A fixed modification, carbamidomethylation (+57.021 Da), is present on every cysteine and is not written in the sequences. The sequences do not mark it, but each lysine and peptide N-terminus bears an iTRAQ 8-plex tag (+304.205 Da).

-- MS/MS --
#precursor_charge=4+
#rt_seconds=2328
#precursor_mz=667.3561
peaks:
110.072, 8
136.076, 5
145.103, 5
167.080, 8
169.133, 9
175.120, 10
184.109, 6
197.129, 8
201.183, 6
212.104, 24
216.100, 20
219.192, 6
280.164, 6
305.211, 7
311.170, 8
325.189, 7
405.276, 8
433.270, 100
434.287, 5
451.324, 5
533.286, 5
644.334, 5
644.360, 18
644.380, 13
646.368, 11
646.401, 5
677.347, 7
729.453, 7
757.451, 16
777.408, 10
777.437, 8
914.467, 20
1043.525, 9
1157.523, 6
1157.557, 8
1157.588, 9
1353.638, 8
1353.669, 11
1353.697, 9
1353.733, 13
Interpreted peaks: 110.072 is H immonium; 169.133 is int PV-CO; 175.120 is y1; 184.109 is int PN-CO; 197.129 is int PV; 212.104 is int PN; 216.100 is int SQ; 305.211 is whole tag; 311.170 is int PVN; 325.189 is int PNI; 405.276 is a1; 433.270 is b1; 533.286 is y4; 644.360 is b3; 646.368 is y5; 677.347 is y11 2+; 729.453 is a4; 757.451 is b4; 777.408 is y6; 914.467 is y7; 1043.525 is y8; 1157.557 is y9; 1353.669 is y11
Interpretation: QPNIISQLDPVNEHMLNMIR
Confidence in the match: very high, 99%
Formula: C108[13C]7H192N33[15N]O34S2
Calculated mass: 2665.3987 Da
Intensity explained: 74%
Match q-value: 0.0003
Protein match: RNA helicase (DHX9, A0ABI7WE28)
Protein positions: 1118-1137
Stretches of unproven order: P2-N3, I5-D9, P10-V11, N17-I19

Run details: Sample source (organism): Felis catus. Sample conditions: time: 7 days post-infection. The peptides result from digestion with trypsin. Mass spectrometer: TripleTOF 5600.